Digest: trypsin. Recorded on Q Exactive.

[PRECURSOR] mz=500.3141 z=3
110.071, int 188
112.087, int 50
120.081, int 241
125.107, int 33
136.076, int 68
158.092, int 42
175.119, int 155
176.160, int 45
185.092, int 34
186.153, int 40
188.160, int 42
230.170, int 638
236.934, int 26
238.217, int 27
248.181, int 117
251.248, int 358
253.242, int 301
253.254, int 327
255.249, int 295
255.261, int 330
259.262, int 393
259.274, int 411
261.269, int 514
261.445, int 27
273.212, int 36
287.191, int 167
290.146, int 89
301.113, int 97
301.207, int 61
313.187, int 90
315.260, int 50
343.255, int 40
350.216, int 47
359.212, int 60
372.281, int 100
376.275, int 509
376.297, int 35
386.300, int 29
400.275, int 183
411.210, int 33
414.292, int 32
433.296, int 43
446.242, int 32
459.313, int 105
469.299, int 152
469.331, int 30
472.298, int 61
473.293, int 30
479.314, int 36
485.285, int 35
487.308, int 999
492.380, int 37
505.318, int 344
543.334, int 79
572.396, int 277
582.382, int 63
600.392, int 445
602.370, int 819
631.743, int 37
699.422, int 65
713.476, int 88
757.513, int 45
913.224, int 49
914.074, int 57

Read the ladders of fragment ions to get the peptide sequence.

The precursor's neutral mass is 1497.920 Da, given m/z 500.3141 and charge 3+.

y series | from C-terminus | start H2O + H+ (19.018):
y1 376.275: +357.257 = K(+229.16)
y2 505.318: +129.043 = E
y3 602.370: +97.052 = P
y4 699.422: +97.052 = P
Delta mass, final y ion to intact peptide (MH+): 799.51 = a stretch of undetermined residues

b series, N-terminal residue first, counted from a proton (1.007):
b1 287.191: +286.184 = G with the terminal +229.16
b2 400.275: +113.084 = L/I
b3 487.308: +87.033 = S
b4 600.392: +113.084 = L/I
b5 713.476: +113.084 = L/I

Joining the ladders at b 713.476 and y 699.422: 87.04 = S

With a calculated mass of 1497.917 Da, [TMT6plex]-GLSIISPPEK[TMT6plex] is the matched peptide. The masses do not tell L from I, so that choice is not read from the ladders.

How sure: 0.99
Ion assignments:
- y1, 376.275
- y2, 505.318
- y3, 602.370
- y4, 699.422
- y4(2+), 350.216
- b1, 287.191
- b2, 400.275
- b3, 487.308
- b4, 600.392
- b5, 713.476
- b3-18, 469.299
- b4-18, 582.382
- a2, 372.281
- a3, 459.313
- a4, 572.396
- whole tag, 230.170